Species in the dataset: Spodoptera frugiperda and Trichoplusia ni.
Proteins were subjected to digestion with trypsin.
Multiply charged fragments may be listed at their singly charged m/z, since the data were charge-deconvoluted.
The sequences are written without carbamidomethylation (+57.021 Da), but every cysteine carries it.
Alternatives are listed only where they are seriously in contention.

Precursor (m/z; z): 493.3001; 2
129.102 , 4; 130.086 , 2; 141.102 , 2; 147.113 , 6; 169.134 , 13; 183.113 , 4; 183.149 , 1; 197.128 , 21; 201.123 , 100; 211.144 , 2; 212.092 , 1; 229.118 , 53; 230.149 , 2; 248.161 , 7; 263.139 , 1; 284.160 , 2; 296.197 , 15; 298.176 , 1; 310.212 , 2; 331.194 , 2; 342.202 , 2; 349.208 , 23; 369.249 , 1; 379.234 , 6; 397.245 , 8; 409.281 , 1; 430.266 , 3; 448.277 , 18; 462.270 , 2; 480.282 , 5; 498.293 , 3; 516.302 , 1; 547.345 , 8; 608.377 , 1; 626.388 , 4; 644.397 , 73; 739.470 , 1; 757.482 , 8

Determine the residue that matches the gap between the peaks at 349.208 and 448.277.
Between the peaks lies a gap of 99.069, matching valine (V), for which the residue mass is 99.068.

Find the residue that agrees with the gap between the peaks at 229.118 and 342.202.
The gap amounts to 113.084; the matching residue is leucine or isoleucine (L/I) at residue mass 113.084.

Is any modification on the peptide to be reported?
None to report.

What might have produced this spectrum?
DLLPVVTTK
Confidence: firm, 99%
Runners-up: none

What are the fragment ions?
201.123	a(2)
644.397	y(6)
229.118	b(2)
349.208	y(3)
197.128	int(PV)
448.277	y(4)
296.197	int(PVV)
169.134	int(PV-CO)
757.482	y(7)
397.245	int(PVVT)
547.345	y(5)
248.161	y(2)
147.113	y(1)
626.388	y(6)-H2O
129.102	y(1)-H2O
430.266	y(4)-H2O
498.293	int(PVVTT)
130.086	y(1)-NH3
230.149	y(2)-H2O
310.212	int(LPV)
211.144	int(LP)
342.202	b(3)
331.194	y(3)-H2O
183.149	int(LP-CO)
409.281	int(LPVV)
739.470	y(7)-H2O